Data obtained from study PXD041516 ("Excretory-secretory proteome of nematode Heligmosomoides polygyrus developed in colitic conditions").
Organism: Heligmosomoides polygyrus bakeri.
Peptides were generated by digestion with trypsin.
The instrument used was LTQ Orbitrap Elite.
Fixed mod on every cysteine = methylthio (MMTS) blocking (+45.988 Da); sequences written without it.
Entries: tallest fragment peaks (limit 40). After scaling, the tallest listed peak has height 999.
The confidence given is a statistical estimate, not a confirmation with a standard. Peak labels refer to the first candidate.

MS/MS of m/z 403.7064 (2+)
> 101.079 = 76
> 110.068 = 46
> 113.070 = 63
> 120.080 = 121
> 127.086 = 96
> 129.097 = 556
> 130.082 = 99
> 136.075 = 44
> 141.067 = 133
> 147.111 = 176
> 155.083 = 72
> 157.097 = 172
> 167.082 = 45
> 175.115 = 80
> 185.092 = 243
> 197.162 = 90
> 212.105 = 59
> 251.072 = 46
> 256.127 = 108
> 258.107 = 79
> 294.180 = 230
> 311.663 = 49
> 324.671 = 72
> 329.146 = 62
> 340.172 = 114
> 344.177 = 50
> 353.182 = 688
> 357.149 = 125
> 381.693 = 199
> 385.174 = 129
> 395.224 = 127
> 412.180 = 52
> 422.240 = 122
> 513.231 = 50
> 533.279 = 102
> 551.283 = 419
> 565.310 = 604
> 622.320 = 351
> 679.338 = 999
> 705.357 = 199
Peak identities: 147.11 (y(1)), 294.18 (y(2)), 422.24 (y(3)), 551.28 (y(4)), 622.32 (y(5)), 311.66 (y(5)(2+)), 679.34 (y(6)), 340.17 (y(6)(2+)), 185.09 (b(2)), 256.13 (b(3)), 385.17 (b(4)), 513.23 (b(5)), 533.28 (y(4)-H2O), 167.08 (b(2)-H2O), 157.10 (a(2)), 258.11 (int. EQ), 329.15 (int. AEQ), 120.08 (immonium F)
ID: [+26.0157]-TGAEQFK (80%); another sequence or form (20%)